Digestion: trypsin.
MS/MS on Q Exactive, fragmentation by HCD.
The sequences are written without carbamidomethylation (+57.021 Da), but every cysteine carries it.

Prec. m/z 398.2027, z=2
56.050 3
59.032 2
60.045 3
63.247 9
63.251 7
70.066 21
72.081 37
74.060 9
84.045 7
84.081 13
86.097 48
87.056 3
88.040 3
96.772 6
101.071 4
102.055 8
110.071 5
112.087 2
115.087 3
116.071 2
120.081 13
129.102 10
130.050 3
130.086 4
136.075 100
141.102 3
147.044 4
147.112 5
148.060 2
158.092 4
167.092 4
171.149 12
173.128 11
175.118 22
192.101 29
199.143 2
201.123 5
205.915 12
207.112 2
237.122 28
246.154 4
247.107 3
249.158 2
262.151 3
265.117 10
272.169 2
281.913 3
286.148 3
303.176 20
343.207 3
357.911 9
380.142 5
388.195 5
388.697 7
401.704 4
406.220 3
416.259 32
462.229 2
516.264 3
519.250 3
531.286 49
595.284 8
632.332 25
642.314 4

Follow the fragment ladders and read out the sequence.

Precursor record: m/z 398.2027 | charge 2+ | neutral mass 794.391 Da.

In the y series, reading runs from the C-terminus and begins at water plus a proton (19.018):
y1 175.118: +156.100 = R
y2 246.154: +71.036 = A
y3 303.176: +57.022 = G
y4 416.259: +113.083 = L/I
y5 531.286: +115.027 = D
y6 632.332: +101.046 = T
MH+ exceeds the last y ion by 163.07, corresponding to Y

b ladder (N-terminus first), start = proton (1.007):
b2 265.117: +264.110 = a gap that could be T + Y
b3 380.142: +115.025 = D

Assigned peptide YTDIGAR, theoretical mass 794.392 Da. The steps do not tell L from I, so the letters chosen there are not shown by the ladders.

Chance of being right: 99%
Fragment assignments:
175.12	y1
246.15	y2
303.18	y3
416.26	y4
531.29	y5
632.33	y6
265.12	b2
380.14	b3
158.09	y1-NH3
286.15	y3-NH3
247.11	b2-H2O
237.12	a2
74.06	imm(T)
86.10	imm(L/I)
88.04	imm(D)
112.09	imm(R-NH3)
136.08	imm(Y)